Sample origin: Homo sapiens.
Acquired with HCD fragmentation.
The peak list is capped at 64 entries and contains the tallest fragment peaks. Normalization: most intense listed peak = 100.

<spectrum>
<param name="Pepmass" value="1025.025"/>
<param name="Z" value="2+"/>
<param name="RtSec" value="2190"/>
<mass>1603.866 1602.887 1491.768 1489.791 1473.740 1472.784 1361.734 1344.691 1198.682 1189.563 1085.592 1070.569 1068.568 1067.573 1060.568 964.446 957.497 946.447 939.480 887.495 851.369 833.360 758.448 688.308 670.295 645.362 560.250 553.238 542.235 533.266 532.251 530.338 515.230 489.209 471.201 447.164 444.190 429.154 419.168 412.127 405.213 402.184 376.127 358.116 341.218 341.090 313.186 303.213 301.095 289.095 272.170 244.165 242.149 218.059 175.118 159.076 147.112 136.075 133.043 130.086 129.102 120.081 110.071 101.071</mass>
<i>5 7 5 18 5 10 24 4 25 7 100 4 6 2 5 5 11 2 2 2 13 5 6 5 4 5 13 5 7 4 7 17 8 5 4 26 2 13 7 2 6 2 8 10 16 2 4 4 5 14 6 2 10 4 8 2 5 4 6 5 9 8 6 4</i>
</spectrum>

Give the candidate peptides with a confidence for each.
ASC[Carbamidomethyl]GAIQYIPTELDQVRK
Conf.: 0.99

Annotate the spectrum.
147.112 = y1 | 303.213 = y2 | 530.338 = y4 | 645.362 = y5 | 758.448 = y6 | 887.495 = y7 | 1085.592 = y9 | 1198.682 = y10 | 1361.734 = y11 | 1489.791 = y12 | 1602.887 = y13 | 159.076 = b2 | 376.127 = b4 | 447.164 = b5 | 560.250 = b6 | 688.308 = b7 | 851.369 = b8 | 964.446 = b9 | 129.102 = y1-H2O | 130.086 = y1-NH3 | 1067.573 = y9-H2O | 1068.568 = y9-NH3 | 1472.784 = y12-NH3 | 301.095 = b3-H2O | 358.116 = b4-H2O | 429.154 = b5-H2O | 542.235 = b6-H2O | 670.295 = b7-H2O | 833.360 = b8-H2O | 946.447 = b9-H2O | 419.168 = a5 | 532.251 = a6 | 218.059 = int C[Carbamidomethyl]G | 242.149 = int IQ | 289.095 = int C[Carbamidomethyl]GA | 313.186 = int AIQ | 405.213 = int IQY | 101.071 = immonium Q | 133.043 = immonium C(cam) | 136.075 = immonium Y